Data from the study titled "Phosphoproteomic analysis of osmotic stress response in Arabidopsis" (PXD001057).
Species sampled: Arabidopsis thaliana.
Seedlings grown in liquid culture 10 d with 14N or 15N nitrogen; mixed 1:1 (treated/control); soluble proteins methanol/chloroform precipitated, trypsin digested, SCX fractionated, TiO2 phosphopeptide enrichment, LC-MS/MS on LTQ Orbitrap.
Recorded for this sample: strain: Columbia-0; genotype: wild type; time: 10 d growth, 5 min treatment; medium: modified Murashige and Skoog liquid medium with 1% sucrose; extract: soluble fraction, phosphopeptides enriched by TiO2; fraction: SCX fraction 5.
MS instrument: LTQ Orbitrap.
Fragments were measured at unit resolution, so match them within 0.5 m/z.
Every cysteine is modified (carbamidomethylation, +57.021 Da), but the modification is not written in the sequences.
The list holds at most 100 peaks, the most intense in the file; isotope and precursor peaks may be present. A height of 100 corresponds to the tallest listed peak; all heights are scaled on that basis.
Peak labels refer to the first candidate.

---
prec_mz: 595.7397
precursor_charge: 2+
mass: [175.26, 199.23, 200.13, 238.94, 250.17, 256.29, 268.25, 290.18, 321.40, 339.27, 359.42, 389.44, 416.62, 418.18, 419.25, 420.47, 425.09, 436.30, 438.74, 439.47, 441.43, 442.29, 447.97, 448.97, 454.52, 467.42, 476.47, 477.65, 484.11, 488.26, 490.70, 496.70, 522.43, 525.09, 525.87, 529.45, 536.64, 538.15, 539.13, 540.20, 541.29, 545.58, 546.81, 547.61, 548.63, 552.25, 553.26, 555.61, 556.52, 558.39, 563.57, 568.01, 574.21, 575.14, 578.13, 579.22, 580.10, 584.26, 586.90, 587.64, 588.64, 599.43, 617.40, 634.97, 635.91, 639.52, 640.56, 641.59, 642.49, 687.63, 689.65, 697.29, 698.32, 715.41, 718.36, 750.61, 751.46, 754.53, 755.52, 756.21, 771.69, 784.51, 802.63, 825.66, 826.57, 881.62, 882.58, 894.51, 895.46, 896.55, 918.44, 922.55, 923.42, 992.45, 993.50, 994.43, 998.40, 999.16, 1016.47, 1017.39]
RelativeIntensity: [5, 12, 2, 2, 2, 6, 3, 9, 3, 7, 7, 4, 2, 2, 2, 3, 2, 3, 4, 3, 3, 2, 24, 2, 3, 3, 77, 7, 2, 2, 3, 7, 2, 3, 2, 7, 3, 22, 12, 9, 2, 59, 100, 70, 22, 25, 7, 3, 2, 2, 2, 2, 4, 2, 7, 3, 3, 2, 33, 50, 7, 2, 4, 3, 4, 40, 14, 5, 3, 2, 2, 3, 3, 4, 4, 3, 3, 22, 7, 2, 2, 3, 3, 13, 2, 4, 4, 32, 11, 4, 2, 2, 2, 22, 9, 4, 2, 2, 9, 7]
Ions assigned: 175.26 (y1), 199.23 (b2), 268.25 (b3-H3PO4), 290.18 (y2), 339.27 (b4-H3PO4), 389.44 (y3), 447.97 (y8-H3PO4++), 476.47 (y4), 477.65 (y4 isotope), 545.58 (y9++), 546.81 (precursor-H3PO4++), 552.25 (b5), 553.26 (b5 isotope), 586.90 (precursor-H2O++), 617.40 (b6-H3PO4), 639.52 (y5), 640.56 (y5 isotope), 697.29 (b6-H2O), 715.41 (b6), 754.53 (y6), 755.52 (y6 isotope), 784.51 (b7-H2O), 825.66 (y7), 826.57 (y7 isotope), 894.51 (y8-H3PO4), 895.46 (y8-H3PO4 isotope), 918.44 (b9-H3PO4), 992.45 (y8), 993.50 (y8 isotope), 998.40 (b9-H2O), 1016.47 (b9), 1017.39 (b9 isotope)
Best match: TPS(ph)ADYSVDR
Match confidence: 0.99
Competing matches: none
Modified residues: phosphorylation on S3; Formula: C46H72N13O22P; Calculated mass: 1189.4652 Da; Precursor mass error: -0.3 ppm; Bond coverage: 9 of 9; Neutral mass: 1189.465 Da; Residues the ladder does not order: none